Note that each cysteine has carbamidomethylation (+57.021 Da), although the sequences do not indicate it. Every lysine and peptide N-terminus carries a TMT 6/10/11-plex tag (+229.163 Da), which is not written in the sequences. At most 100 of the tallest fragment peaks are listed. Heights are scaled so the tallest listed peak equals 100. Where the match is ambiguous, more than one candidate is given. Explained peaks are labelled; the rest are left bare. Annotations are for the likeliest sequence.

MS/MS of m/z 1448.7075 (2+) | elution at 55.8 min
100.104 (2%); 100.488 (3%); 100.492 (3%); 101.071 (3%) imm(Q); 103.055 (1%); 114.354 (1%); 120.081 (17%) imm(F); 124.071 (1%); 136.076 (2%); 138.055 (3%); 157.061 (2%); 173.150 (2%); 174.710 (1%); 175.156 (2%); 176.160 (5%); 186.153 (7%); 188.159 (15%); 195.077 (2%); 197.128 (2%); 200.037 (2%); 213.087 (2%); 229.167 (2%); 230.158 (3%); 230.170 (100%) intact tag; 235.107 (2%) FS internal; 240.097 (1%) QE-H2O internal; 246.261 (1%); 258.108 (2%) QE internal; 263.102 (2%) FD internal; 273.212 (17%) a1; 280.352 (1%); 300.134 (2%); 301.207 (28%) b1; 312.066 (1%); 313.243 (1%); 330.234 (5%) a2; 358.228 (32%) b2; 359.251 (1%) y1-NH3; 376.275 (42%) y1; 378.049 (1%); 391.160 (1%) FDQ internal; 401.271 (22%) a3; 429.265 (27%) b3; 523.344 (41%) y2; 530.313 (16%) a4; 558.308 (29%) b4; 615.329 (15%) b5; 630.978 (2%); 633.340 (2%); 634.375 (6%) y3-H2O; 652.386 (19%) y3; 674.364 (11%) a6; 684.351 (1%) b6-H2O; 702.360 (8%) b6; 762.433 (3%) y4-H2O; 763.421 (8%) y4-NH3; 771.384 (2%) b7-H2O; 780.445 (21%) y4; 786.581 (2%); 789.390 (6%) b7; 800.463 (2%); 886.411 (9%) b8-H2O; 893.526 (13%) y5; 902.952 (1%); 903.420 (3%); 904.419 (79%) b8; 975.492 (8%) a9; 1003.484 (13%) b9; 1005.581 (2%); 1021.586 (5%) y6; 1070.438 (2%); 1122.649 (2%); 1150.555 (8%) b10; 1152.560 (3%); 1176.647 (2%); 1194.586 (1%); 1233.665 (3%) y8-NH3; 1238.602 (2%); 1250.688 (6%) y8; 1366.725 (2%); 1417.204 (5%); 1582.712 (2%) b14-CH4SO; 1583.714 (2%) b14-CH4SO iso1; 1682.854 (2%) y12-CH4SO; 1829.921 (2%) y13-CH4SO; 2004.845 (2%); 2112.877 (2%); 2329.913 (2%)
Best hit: AGAEGSSN(deam)VFSM(ox)FDQTQIQEFK
Assignment confidence: confident, 99%
Molecular formula: C121[13C]8H196N28[15N]2O43S | Calculated monoisotopic mass: 2895.4002 Da | Precursor error: +0.1 ppm | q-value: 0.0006 | Protein match: Myosin regulatory light chain 11 (Myl11, P97457) | Protein's organism: Mus musculus | Observed mass: 2895.400 Da | Residues the ladder does not order: S11-D14, Q15-T16

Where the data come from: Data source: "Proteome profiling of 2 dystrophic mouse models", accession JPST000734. Sample from Mus musculus. Recorded for this sample: strain: C57BL/6 background; material: tibialis anterior muscle; health: mixed: healthy and Duchenne muscular dystrophy models; time: 16 weeks of age; multiplexed genotypes: wild type, mdx, mdx52 (3 mice each); fraction: IEF fraction 09. Digest: trypsin. These are HCD spectra acquired on Q Exactive.